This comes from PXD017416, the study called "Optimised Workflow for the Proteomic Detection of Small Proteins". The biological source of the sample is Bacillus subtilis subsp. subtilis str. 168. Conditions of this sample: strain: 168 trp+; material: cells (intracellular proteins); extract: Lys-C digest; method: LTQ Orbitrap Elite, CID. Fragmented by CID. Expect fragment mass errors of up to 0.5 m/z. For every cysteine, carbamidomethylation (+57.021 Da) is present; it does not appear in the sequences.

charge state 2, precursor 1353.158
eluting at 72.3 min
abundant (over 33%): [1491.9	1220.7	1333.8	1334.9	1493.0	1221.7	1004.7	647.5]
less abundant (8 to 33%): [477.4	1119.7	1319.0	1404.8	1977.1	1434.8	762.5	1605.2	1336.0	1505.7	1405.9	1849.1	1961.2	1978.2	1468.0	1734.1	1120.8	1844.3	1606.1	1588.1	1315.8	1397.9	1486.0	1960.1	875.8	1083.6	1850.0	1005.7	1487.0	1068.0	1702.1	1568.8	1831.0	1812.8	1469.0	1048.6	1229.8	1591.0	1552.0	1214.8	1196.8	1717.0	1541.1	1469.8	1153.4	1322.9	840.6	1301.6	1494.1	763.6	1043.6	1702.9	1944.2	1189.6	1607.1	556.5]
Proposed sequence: ATDLQSIQDEISALTDEIDGISNRT
P(correct): 0.99
Modifications: none; Observed mass: 2704.301 Da; Specificity: one end was not made by the enzyme; Residues whose order the peaks leave open: A1-L4, Q5-I7, E10-I11, G20-I21, S22-T25
Peak annotations:
1491.9	y14
1220.7	y11
1333.8	y12
1334.9	y12 M+1
1493.0	y14 M+1
1221.7	y11 M+1
1004.7	y9
647.5	y6
477.4	y4
1119.7	y10
1404.8	y13
1977.1	y18
762.5	y7
1405.9	y13 M+1
1849.1	y17
1961.2	y18-NH3 M+1
1978.2	y18 M+1
1734.1	y16
1120.8	y10 M+1
1315.8	y12-H2O
1486.0	b14
1960.1	y18-NH3
1083.6	b10-H2O
1850.0	y17 M+1
1005.7	y9 M+1
1487.0	b14 M+1
1702.1	b16
1831.0	b17
1214.8	b11
1196.8	b11-H2O
1717.0	y16-NH3
1153.4	y21^2
840.6	b8-NH3
763.6	y7 M+1
1702.9	b16 M+1
1944.2	b18